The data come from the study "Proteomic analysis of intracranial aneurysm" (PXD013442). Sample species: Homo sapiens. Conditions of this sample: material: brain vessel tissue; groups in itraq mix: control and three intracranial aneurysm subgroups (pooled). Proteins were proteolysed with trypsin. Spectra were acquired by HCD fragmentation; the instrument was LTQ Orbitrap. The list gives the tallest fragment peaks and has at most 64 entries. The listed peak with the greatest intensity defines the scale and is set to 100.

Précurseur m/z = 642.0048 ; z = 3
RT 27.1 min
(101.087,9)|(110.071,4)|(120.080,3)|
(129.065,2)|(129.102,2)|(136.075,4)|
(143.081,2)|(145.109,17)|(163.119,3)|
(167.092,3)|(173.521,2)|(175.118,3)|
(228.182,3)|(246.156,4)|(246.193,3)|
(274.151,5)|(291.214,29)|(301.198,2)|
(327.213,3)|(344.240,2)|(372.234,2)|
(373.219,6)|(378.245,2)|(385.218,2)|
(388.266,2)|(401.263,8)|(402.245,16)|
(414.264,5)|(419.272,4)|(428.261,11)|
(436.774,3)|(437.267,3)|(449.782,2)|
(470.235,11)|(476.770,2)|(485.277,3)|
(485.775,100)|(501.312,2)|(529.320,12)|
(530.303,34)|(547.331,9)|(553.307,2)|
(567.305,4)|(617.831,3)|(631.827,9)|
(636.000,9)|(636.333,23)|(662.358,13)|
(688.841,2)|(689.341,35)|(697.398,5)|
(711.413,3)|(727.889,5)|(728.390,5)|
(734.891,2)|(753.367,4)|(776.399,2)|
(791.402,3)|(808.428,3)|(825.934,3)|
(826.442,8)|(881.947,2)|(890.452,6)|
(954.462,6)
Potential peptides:
1. (itraq4)-EVD(-h2o)LK(itraq4)DYEDQQK(itraq4) (90%)
Monoisotopic mass: 1922.9951 Da; Matched intensity: 79%; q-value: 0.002; From protein: Fibrinogen alpha chain (FGA, P02671); Species: Homo sapiens; Residues whose order the peaks leave open: L4-K5
Assignments: 291.214 y1, 419.272 y2, 547.331 y3, 662.358 y4, 791.402 y5, 954.462 y6, 727.889 y9++, 776.399 y10++, 825.934 y11++, 274.151 b1, 373.219 b2, 470.235 b3, 428.261 b5++, 485.775 b6++, 567.305 b7++, 631.827 b8++, 689.341 b9++, 753.367 b10++, 401.263 y2-H2O, 402.245 y2-NH3, 529.320 y3-H2O, 530.303 y3-NH3, 476.770 b6-H2O++, 246.156 a1, 636.000 precursor-H2O+++, 636.333 precursor-NH3+++, 501.312 int LK(itraq4)D, 136.075 imm Y, 145.109 intact tag, 728.390 y9++ 13C